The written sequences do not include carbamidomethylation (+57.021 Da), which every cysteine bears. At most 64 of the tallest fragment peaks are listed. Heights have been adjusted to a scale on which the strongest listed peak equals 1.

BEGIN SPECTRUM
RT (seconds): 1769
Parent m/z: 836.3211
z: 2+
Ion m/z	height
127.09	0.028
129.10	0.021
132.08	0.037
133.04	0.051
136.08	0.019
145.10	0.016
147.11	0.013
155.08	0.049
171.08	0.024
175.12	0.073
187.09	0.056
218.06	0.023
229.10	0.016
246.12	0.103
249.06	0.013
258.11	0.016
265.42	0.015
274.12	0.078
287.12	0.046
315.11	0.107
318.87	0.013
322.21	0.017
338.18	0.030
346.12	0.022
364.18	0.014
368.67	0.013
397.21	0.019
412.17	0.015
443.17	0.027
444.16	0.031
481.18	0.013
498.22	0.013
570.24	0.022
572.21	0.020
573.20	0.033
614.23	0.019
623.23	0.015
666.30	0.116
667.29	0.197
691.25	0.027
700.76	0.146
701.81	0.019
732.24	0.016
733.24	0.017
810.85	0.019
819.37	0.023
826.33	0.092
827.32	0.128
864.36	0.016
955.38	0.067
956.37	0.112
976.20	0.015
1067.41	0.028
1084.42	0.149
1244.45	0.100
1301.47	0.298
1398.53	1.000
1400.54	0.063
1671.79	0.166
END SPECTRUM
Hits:
1. SWPGCQ(+0.98)ECPACYR	75%
Marked peaks: internal PG-CO = 127.09, imm. C(cam) = 133.04, imm. Y = 136.08, internal PG = 155.08, y_1+ = 175.12, internal GC = 218.06, a_2+ = 246.12, b_2+ = 274.12, internal PGC = 315.11, y_2+ = 338.18, internal PGCQ(+0.98) = 444.16, internal PGCQ(+0.98)E = 573.20, y_5+ = 666.30, y_11-NH3++ = 691.25, y_6+ = 826.33, precursor-H2O++ = 827.32, y_7+ = 955.38, y_8+ = 1084.42, y_9+ = 1244.45, y_10+ = 1301.47, y_11+ = 1398.53

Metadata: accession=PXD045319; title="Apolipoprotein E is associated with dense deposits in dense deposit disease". The biological material was derived from Homo sapiens. FFPE kidney sections; glomeruli laser-microdissected, heat-extracted in Tris/zwittergent, reduced (TCEP), alkylated, trypsin/LysC digested; nanoLC C18 80-min gradient, DDA on Orbitrap Exploris 480 or Q Exactive HF. Sample conditions: material: laser-microdissected glomeruli (FFPE kidney biopsy). Enzymatic digestion was performed using trypsin.